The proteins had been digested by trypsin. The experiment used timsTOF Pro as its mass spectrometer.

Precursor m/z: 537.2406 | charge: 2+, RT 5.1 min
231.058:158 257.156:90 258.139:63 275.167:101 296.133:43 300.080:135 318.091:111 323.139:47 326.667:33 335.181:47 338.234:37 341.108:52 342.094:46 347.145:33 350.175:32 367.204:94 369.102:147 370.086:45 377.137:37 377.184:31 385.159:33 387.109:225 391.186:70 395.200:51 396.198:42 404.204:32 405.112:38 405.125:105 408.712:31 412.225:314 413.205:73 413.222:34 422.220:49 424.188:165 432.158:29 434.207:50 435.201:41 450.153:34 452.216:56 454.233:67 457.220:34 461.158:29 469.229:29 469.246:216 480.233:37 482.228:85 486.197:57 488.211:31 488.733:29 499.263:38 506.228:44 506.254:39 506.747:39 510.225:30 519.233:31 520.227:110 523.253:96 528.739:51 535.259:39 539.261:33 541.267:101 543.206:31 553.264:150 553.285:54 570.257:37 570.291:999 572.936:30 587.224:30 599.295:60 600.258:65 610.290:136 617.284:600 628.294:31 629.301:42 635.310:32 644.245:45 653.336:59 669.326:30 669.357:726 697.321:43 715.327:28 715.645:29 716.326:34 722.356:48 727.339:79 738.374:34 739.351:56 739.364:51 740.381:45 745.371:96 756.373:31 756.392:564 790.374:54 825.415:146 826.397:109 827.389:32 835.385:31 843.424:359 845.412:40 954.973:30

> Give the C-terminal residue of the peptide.
Lysine, K.

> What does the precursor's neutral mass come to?
1072.467 Da = 2 × (m/z − 1.00728).

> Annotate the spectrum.
275.17,y2 +QK
412.23,y3 +H
469.25,y4 +G
570.29,y5 +T
669.36,y6 +V
335.18,y6++
756.39,y7 +S
843.42,y8 +S
422.22,y8++
231.06,b2 +DD
318.09,b3 +S
405.13,b4 +S
257.16,y2-H2O
258.14,y2-NH3
395.20,y3-NH3
452.22,y4-NH3
553.26,y5-NH3
326.67,y6-NH3++
738.37,y7-H2O
739.36,y7-NH3
825.42,y8-H2O
826.40,y8-NH3
413.21,y8-H2O++
300.08,b3-H2O
387.11,b4-H2O
587.22,b6-H2O
644.25,b7-H2O
296.13,int TGH
323.14,int GHQ
424.19,int TGHQ

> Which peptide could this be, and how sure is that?
1) DDSSVTGHQK, probability 99%

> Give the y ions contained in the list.
y2, y3, y4, y5, y6, y7 and y8.

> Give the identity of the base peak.
m/z 570.291 is identified as y5, representing the last 5 residues (TGHQK), charge 1+.

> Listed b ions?
b2, b3 and b4.